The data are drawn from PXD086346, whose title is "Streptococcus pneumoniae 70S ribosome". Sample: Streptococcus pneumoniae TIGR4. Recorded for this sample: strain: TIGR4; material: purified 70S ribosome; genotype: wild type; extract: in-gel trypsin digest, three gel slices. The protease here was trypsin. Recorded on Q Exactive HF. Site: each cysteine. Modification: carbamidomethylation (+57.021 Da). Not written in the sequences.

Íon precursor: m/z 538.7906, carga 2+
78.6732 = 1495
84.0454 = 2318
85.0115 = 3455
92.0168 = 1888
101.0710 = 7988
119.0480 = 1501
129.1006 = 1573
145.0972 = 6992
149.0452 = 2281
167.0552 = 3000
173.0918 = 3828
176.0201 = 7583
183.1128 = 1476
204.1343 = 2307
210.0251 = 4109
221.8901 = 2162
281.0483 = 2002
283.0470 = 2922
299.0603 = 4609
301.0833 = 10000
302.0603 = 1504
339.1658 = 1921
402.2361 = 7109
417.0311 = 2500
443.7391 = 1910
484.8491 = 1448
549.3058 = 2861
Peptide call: TAQVQFPTGK
Match probability: 90%
Backbone bonds with an ion: 4 of 9 | From protein: Oligopeptide transport system permease protein AmiC (amiC, P0A4M7) | Location: 226-235 | Organism: Streptococcus pneumoniae | Measured neutral mass: 1075.567 Da | Residues the ladder does not order: T1-A2, Q3-Q5, P7-T8, G9-K10
Peak annotations:
101.0710  imm. Q
402.2361  y(4)
145.0972  a(2)
173.0918  b(2)
549.3058  y(5)
84.0454  imm. Q-NH3
204.1343  y(2)
443.7391  y(8)-H2O²⁺
129.1006  y(1)-H2O